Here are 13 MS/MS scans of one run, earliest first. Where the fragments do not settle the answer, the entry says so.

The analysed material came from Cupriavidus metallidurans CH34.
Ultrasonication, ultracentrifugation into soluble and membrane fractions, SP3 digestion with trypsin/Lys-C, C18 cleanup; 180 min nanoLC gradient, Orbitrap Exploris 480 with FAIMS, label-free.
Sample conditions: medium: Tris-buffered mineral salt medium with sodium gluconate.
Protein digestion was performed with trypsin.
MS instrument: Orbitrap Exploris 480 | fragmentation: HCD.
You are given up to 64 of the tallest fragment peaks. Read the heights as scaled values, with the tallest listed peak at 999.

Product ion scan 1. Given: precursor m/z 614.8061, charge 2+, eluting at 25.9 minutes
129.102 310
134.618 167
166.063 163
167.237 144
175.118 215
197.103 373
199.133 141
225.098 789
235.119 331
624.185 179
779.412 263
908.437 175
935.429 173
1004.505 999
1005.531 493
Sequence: SHPQYEIAQR (75%)
Neutral mass: 1227.598 Da
Assigned peaks:
129.102 310 ?
134.618 167 ?
166.063 163 ?
167.237 144 ?
175.118 215 y1
197.103 373 a2
199.133 141 ?
225.098 789 b2
235.119 331 HP internal
624.185 179 ?
779.412 263 y6
908.437 175 b8-H2O
935.429 173 ?
1004.505 999 y8
1005.531 493 ?

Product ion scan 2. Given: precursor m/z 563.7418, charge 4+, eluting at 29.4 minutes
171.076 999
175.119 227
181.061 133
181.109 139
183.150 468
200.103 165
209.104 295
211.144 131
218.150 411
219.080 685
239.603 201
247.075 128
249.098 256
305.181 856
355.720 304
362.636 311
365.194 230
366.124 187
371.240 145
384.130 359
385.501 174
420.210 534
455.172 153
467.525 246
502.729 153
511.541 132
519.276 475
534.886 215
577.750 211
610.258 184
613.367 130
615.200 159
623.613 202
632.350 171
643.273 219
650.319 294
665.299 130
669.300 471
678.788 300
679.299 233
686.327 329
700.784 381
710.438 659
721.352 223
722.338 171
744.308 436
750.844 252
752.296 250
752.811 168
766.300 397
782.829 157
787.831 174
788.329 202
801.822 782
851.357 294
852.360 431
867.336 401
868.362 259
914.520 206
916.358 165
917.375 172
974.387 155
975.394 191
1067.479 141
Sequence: DMHAC[Carbamidomethyl]HEHRPEMAMVDSAK (99%)
PTMs: carbamidomethylation on C5 | Neutral mass: 2250.938 Da
Assigned peaks:
171.076 999 ?
175.119 227 ?
181.061 133 ?
181.109 139 HA-CO internal
183.150 468 ?
200.103 165 ?
209.104 295 HA internal
211.144 131 ?
218.150 411 y2
219.080 685 a2
239.603 201 ?
247.075 128 b2
249.098 256 ?
305.181 856 y3
355.720 304 ?
362.636 311 ?
365.194 230 ?
366.124 187 b3-H2O
371.240 145 ?
384.130 359 b3
385.501 174 ?
420.210 534 y4
455.172 153 b4
467.525 246 b11+++
502.729 153 ?
511.541 132 ?
519.276 475 y5
534.886 215 b13+++
577.750 211 ?
610.258 184 ?
613.367 130 ?
615.200 159 b5
623.613 202 y16+++
632.350 171 ?
643.273 219 ?
650.319 294 y6
665.299 130 ?
669.300 471 y17+++
678.788 300 ?
679.299 233 ?
686.327 329 y12++
700.784 381 b11++
710.438 659 ?
721.352 223 y7
722.338 171 ?
744.308 436 ?
750.844 252 y13++
752.296 250 ?
752.811 168 ?
766.300 397 b12++
782.829 157 ?
787.831 174 ?
788.329 202 ?
801.822 782 b13++
851.357 294 ?
852.360 431 ?
867.336 401 b14++
868.362 259 ?
914.520 206 ?
916.358 165 ?
917.375 172 ?
974.387 155 b16++
975.394 191 ?
1067.479 141 ?

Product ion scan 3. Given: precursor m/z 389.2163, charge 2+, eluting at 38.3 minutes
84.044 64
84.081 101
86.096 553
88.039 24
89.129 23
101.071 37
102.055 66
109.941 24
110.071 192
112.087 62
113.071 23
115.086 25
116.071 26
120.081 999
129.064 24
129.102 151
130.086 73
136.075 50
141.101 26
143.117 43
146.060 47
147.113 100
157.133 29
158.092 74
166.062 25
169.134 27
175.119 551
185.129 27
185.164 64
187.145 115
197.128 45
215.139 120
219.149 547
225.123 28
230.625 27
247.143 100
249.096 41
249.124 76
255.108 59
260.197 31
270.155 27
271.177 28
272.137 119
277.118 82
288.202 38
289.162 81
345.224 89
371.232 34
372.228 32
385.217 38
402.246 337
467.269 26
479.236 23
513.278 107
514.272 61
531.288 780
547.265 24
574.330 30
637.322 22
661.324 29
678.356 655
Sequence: FVADGLR (55%)
Neutral mass: 776.418 Da
Assigned peaks:
84.044 64 ?
84.081 101 ?
86.096 553 L/I immonium
88.039 24 D immonium
89.129 23 ?
101.071 37 ?
102.055 66 ?
109.941 24 ?
110.071 192 ?
112.087 62 R-NH3 immonium
113.071 23 ?
115.086 25 ?
116.071 26 ?
120.081 999 F immonium
129.064 24 ?
129.102 151 ?
130.086 73 ?
136.075 50 ?
141.101 26 ?
143.117 43 ?
146.060 47 ?
147.113 100 ?
157.133 29 ?
158.092 74 y1-NH3
166.062 25 ?
169.134 27 ?
175.119 551 y1
185.129 27 ?
185.164 64 ?
187.145 115 ?
197.128 45 ?
215.139 120 ?
219.149 547 a2
225.123 28 ?
230.625 27 ?
247.143 100 b2
249.096 41 ?
249.124 76 ?
255.108 59 ?
260.197 31 ?
270.155 27 ?
271.177 28 y2-NH3
272.137 119 ?
277.118 82 ?
288.202 38 y2
289.162 81 ?
345.224 89 y3
371.232 34 ?
372.228 32 ?
385.217 38 ?
402.246 337 ?
467.269 26 ?
479.236 23 ?
513.278 107 y5-H2O
514.272 61 ?
531.288 780 y5
547.265 24 ?
574.330 30 ?
637.322 22 ?
661.324 29 ?
678.356 655 ?

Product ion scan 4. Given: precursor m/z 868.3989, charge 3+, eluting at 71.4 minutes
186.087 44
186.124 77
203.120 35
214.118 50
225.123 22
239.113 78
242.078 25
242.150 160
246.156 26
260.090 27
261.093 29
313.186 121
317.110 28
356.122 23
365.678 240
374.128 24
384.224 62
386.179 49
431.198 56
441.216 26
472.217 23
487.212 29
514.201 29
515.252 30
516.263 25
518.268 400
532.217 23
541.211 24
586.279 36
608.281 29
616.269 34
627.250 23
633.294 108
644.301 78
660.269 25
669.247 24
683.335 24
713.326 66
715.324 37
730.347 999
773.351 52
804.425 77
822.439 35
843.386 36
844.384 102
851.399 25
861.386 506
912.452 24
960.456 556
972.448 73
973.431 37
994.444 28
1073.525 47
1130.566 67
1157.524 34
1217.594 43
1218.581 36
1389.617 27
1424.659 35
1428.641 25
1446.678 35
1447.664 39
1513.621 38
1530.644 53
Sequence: LQAAMEEAQGQGGDSGIVMPDGSQAR (99%)
PTMs: none | Neutral mass: 2602.175 Da
Assigned peaks:
186.087 44 QG internal
186.124 77 ?
203.120 35 ?
214.118 50 ?
225.123 22 b2-NH3
239.113 78 ?
242.078 25 GDS-H2O internal
242.150 160 b2
246.156 26 y2
260.090 27 GDS internal
261.093 29 ?
313.186 121 b3
317.110 28 GGDS internal
356.122 23 ?
365.678 240 y7++
374.128 24 ?
384.224 62 b4
386.179 49 ?
431.198 56 y8++
441.216 26 ?
472.217 23 y9-NH3++
487.212 29 ?
514.201 29 ?
515.252 30 ?
516.263 25 ?
518.268 400 y5
532.217 23 ?
541.211 24 ?
586.279 36 ?
608.281 29 ?
616.269 34 y6-NH3
627.250 23 ?
633.294 108 y6
644.301 78 b6
660.269 25 ?
669.247 24 ?
683.335 24 ?
713.326 66 y7-NH3
715.324 37 y15-NH3++
730.347 999 y7
773.351 52 b7
804.425 77 ?
822.439 35 ?
843.386 36 y8-H2O
844.384 102 b8
851.399 25 ?
861.386 506 y8
912.452 24 ?
960.456 556 y9
972.448 73 b9
973.431 37 ?
994.444 28 ?
1073.525 47 ?
1130.566 67 y11
1157.524 34 b11
1217.594 43 y12
1218.581 36 ?
1389.617 27 ?
1424.659 35 ?
1428.641 25 y15-H2O
1446.678 35 y15
1447.664 39 ?
1513.621 38 b16-NH3
1530.644 53 b16

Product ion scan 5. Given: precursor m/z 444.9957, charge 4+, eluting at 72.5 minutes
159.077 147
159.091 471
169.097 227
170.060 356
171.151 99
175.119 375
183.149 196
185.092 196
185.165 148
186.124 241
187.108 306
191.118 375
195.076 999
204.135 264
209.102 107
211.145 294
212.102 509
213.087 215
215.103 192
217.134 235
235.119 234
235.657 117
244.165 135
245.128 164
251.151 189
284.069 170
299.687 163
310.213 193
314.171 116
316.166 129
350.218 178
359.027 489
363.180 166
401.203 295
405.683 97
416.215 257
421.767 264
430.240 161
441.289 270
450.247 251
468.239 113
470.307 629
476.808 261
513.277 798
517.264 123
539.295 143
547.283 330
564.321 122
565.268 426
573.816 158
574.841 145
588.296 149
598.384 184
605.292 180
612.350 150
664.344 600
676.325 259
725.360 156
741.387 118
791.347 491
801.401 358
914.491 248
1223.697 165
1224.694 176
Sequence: LRDAGLDVVLHATPDGK (90%)
PTMs: none | Neutral mass: 1775.954 Da
Assigned peaks:
159.077 147 ?
159.091 471 ?
169.097 227 ?
170.060 356 ?
171.151 99 ?
175.119 375 ?
183.149 196 ?
185.092 196 ?
185.165 148 ?
186.124 241 y2-H2O
187.108 306 y2-NH3
191.118 375 ?
195.076 999 ?
204.135 264 y2
209.102 107 ?
211.145 294 ?
212.102 509 ?
213.087 215 ?
215.103 192 ?
217.134 235 ?
235.119 234 ?
235.657 117 ?
244.165 135 ?
245.128 164 ?
251.151 189 ?
284.069 170 ?
299.687 163 ?
310.213 193 ?
314.171 116 ?
316.166 129 ?
350.218 178 ?
359.027 489 ?
363.180 166 y7++
401.203 295 ?
405.683 97 ?
416.215 257 y4
421.767 264 ?
430.240 161 ?
441.289 270 ?
450.247 251 ?
468.239 113 ?
470.307 629 ?
476.808 261 ?
513.277 798 b5
517.264 123 y5
539.295 143 ?
547.283 330 ?
564.321 122 ?
565.268 426 ?
573.816 158 ?
574.841 145 ?
588.296 149 y6
598.384 184 ?
605.292 180 ?
612.350 150 ?
664.344 600 ?
676.325 259 ?
725.360 156 y7
741.387 118 b7
791.347 491 ?
801.401 358 ?
914.491 248 ?
1223.697 165 ?
1224.694 176 ?

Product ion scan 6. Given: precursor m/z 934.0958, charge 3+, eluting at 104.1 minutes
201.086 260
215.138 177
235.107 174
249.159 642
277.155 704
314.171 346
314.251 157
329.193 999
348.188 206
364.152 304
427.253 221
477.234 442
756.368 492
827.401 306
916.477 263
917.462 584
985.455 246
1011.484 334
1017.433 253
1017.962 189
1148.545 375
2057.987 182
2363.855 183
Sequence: IYAELIGFGM[Oxidation]SGDAFHM[Oxidation]TAPNTDGPR (60%)
Neutral mass: 2799.266 Da
Assigned peaks:
201.086 260 AE internal
215.138 177 ?
235.107 174 YA internal
249.159 642 a2
277.155 704 b2
314.171 346 AEL internal
314.251 157 ?
329.193 999 y3
348.188 206 b3
364.152 304 YAE internal
427.253 221 AELI internal
477.234 442 b4
756.368 492 y7
827.401 306 y8
916.477 263 ?
917.462 584 ?
985.455 246 ?
1011.484 334 y10-CH4SO
1017.433 253 ?
1017.962 189 ?
1148.545 375 y11-CH4SO
2057.987 182 ?
2363.855 183 ?

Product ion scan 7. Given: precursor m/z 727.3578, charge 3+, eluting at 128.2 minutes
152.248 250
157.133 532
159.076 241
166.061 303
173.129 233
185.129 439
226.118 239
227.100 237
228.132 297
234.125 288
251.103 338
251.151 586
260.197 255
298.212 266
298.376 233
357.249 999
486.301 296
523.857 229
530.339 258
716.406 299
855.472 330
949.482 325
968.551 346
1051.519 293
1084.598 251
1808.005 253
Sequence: no peptide assigned
Neutral mass: 2179.052 Da

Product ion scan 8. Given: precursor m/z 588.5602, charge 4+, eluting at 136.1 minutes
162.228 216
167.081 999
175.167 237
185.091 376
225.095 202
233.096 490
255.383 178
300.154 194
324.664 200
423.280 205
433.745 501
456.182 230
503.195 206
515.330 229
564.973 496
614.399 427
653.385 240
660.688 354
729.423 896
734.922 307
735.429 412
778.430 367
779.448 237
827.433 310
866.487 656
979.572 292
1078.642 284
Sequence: EMIDAVHSYGGIVLHDVINIR (99%)
PTMs: none | Neutral mass: 2350.212 Da
Assigned peaks:
162.228 216 ?
167.081 999 ?
175.167 237 ?
185.091 376 ?
225.095 202 ?
233.096 490 a2
255.383 178 ?
300.154 194 IDA internal
324.664 200 ?
423.280 205 ?
433.745 501 y7++
456.182 230 ?
503.195 206 ?
515.330 229 y4
564.973 496 y15+++
614.399 427 y5
653.385 240 y12++
660.688 354 ?
729.423 896 y6
734.922 307 y13++
735.429 412 y13++ isotope
778.430 367 y14++
779.448 237 ?
827.433 310 ?
866.487 656 y7
979.572 292 y8
1078.642 284 y9

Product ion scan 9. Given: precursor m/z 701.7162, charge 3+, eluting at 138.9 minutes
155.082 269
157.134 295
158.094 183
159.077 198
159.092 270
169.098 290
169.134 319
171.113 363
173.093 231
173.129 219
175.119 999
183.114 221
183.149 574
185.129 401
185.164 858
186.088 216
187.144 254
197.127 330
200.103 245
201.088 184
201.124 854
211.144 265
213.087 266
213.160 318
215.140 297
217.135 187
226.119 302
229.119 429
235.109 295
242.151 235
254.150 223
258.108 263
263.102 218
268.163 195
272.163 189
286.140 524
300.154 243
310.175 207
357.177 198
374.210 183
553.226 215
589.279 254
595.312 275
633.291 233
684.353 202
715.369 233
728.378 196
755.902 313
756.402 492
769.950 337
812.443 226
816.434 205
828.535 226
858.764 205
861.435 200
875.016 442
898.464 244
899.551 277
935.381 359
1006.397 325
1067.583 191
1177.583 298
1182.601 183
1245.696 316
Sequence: VEGAVGTLMTNMAVELALKR (75%)
Neutral mass: 2102.127 Da
Assigned peaks:
155.082 269 ?
157.134 295 ?
158.094 183 y1-NH3
159.077 198 ?
159.092 270 ?
169.098 290 ?
169.134 319 ?
171.113 363 ?
173.093 231 ?
173.129 219 ?
175.119 999 y1
183.114 221 ?
183.149 574 ?
185.129 401 ?
185.164 858 ?
186.088 216 ?
187.144 254 ?
197.127 330 ?
200.103 245 ?
201.088 184 ?
201.124 854 a2
211.144 265 ?
213.087 266 ?
213.160 318 ?
215.140 297 ?
217.135 187 ?
226.119 302 ?
229.119 429 b2
235.109 295 ?
242.151 235 ?
254.150 223 GTL-H2O internal
258.108 263 EGA internal
263.102 218 ?
268.163 195 ?
272.163 189 GTL internal
286.140 524 b3
300.154 243 AVE internal
310.175 207 ?
357.177 198 b4
374.210 183 ?
553.226 215 ?
589.279 254 ?
595.312 275 ?
633.291 233 ?
684.353 202 ?
715.369 233 ?
728.378 196 ?
755.902 313 ?
756.402 492 ?
769.950 337 ?
812.443 226 ?
816.434 205 ?
828.535 226 y7
858.764 205 ?
861.435 200 ?
875.016 442 ?
898.464 244 ?
899.551 277 ?
935.381 359 ?
1006.397 325 ?
1067.583 191 ?
1177.583 298 ?
1182.601 183 ?
1245.696 316 y11

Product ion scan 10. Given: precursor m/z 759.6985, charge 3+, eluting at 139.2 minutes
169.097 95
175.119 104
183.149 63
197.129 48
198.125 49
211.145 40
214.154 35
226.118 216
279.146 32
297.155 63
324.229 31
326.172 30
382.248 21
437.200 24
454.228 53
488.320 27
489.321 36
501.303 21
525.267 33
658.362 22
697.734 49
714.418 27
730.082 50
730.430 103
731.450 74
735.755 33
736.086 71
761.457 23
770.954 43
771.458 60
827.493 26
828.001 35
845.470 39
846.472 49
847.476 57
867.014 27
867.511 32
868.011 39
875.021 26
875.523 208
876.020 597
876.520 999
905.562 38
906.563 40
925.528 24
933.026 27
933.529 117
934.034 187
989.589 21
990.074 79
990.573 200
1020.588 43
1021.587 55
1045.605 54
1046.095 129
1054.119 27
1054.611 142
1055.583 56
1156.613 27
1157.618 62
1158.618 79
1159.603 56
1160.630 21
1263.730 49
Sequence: none found
Neutral mass: 2276.074 Da
Seems to contain ions of: APQIDPILLRPVDDLELTVR (3+, m/z 758.43): b2 = 169.10, y1 = 175.12, b3 = 297.16, y4 = 488.32, b5 = 525.27, y7 = 845.47, y10 = 1156.61

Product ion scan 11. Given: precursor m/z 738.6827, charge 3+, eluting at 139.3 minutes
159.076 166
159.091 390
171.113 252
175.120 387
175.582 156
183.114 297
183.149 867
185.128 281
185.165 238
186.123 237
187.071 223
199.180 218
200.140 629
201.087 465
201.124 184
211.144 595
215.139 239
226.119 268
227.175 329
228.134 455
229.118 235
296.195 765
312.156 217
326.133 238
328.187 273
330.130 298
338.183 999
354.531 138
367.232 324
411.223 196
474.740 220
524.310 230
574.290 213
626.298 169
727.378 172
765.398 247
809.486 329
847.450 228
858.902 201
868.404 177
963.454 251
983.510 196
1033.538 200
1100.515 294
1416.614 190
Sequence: unassigned
Neutral mass: 2213.026 Da

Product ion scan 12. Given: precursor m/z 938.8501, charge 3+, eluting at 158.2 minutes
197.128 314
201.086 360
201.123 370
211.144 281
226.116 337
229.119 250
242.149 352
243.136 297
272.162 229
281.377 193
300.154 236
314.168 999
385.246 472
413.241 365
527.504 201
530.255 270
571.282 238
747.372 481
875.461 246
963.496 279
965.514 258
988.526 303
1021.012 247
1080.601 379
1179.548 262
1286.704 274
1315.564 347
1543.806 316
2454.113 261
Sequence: LAEVIEGADIFLGLSAAGVLKPEM[Oxidation]VQK (60%)
Neutral mass: 2813.528 Da
Assigned peaks:
197.128 314 ?
201.086 360 ?
201.123 370 ?
211.144 281 ?
226.116 337 ?
229.119 250 ?
242.149 352 ?
243.136 297 ?
272.162 229 LSA internal
281.377 193 ?
300.154 236 AEV internal
314.168 999 b3
385.246 472 a4
413.241 365 b4
527.504 201 ?
530.255 270 ?
571.282 238 ?
747.372 481 y6
875.461 246 y7
963.496 279 ?
965.514 258 ?
988.526 303 ?
1021.012 247 ?
1080.601 379 y21++
1179.548 262 ?
1286.704 274 y12
1315.564 347 ?
1543.806 316 ?
2454.113 261 ?

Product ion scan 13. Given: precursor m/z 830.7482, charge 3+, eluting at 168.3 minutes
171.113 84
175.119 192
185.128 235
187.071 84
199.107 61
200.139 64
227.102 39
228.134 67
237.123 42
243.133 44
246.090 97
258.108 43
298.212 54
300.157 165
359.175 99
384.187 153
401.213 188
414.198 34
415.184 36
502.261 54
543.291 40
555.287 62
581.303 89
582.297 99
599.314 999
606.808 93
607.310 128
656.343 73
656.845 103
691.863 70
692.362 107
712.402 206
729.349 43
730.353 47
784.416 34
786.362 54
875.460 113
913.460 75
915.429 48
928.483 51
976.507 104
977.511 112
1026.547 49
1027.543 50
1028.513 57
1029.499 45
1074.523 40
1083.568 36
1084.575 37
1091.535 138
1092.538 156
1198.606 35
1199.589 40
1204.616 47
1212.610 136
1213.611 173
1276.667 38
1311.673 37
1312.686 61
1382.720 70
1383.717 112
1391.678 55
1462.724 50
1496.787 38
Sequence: unidentified
Neutral mass: 2489.223 Da
Seems to contain ions of: LALEGDKGELGEVAIMNLADALDTYIPTPER (4+, m/z 829.43): y1 = 175.12, b2 = 185.13, b3 = 298.21, y3 = 401.21, y4 = 502.26, y5 = 599.31, y6 = 712.40, b8 = 784.42, y7 = 875.46, b9 = 913.46, y8 = 976.51, b10 = 1026.55, b11 = 1083.57, y9 = 1091.54, y10 = 1204.62, b12 = 1212.61, b13 = 1311.67, b14 = 1382.72